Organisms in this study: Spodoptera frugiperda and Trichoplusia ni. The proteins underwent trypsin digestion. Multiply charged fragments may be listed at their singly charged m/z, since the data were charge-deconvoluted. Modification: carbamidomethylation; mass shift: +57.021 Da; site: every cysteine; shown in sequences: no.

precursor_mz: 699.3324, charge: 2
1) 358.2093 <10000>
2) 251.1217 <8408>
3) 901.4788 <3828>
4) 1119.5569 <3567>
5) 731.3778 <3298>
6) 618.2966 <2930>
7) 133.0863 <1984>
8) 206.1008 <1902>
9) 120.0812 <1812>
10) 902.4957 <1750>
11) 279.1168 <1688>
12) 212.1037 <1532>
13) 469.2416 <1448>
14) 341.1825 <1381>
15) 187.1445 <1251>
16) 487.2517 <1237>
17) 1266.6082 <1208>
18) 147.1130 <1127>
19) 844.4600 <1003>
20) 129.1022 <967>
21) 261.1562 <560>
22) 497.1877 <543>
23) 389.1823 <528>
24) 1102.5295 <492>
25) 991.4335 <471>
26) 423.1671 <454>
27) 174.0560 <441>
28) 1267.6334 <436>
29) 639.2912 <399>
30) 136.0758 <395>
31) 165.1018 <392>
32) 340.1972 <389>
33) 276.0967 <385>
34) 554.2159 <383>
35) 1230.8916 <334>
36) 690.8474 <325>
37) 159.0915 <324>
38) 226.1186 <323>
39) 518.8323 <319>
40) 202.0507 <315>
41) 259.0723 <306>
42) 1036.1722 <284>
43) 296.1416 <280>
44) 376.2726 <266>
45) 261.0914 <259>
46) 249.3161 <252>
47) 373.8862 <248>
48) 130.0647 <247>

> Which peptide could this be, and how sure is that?
MFW[Dioxidation]GLIMEPNK
Reliability: strong, 90%

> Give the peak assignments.
immonium F (120.0812), y1-H2O (129.1022), y1 (147.1130), immonium W (159.0915), internal PN (212.1037), a2 (251.1217), internal ME (261.0914), y2 (261.1562), internal W[Dioxidation]G (276.0967), b2 (279.1168), y3-H2O (340.1972), y3-NH3 (341.1825), y3 (358.2093), internal W[Dioxidation]GL (389.1823), internal FW[Dioxidation]G (423.1671), y4-H2O (469.2416), y4 (487.2517), b3 (497.1877), y5 (618.2966), y6 (731.3778), y7 (844.4600), y8 (901.4788), y9-NH3 (1102.5295), y9 (1119.5569), y10 (1266.6082)

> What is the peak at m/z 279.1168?
m/z 279.1168: b2, the first 2 residues (MF), charge 1+.

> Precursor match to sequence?
Calc. m/z 699.3332, error -1.2 ppm.

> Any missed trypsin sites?
No.

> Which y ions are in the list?
y1, y2, y3, y4, y5, y6, y7, y8, y9 and y10.